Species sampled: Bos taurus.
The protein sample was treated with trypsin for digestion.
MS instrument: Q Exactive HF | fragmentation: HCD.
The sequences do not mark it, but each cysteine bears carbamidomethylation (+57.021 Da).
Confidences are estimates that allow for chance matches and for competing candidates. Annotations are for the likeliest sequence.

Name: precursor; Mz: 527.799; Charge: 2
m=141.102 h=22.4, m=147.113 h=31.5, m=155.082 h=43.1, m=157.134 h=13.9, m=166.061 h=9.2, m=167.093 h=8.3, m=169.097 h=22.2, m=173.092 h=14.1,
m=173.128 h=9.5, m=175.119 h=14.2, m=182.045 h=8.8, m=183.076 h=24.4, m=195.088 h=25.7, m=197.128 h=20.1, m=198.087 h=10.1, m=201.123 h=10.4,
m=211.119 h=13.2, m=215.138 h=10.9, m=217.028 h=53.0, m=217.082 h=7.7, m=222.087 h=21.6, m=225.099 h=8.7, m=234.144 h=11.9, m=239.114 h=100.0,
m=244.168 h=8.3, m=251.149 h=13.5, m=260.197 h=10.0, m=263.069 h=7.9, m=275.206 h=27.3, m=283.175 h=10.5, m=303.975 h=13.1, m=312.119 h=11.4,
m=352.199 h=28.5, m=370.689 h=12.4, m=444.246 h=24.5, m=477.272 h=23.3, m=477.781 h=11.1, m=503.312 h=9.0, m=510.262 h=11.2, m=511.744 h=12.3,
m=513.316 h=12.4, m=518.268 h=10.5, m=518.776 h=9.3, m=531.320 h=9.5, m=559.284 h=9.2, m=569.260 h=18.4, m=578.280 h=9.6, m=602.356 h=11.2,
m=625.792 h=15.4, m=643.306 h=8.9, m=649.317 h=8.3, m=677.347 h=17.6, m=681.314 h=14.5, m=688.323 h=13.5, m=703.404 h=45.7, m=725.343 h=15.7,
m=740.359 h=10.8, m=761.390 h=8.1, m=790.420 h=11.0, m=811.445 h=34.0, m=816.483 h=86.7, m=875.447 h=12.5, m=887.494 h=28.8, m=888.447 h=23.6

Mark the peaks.
y1 (147.113) | a2 (211.119) | b2 (239.114) | y2 (260.197) | b3 (352.199) | y9^2 (477.272) | y5 (531.320) | y6 (602.356) | y7 (703.404) | y8 (816.483)

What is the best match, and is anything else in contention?
THLTASPSLK
P(correct): 99%
Close rivals: -

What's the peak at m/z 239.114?
m/z 239.114 is b2: the first 2 residues (TH), charge 1+.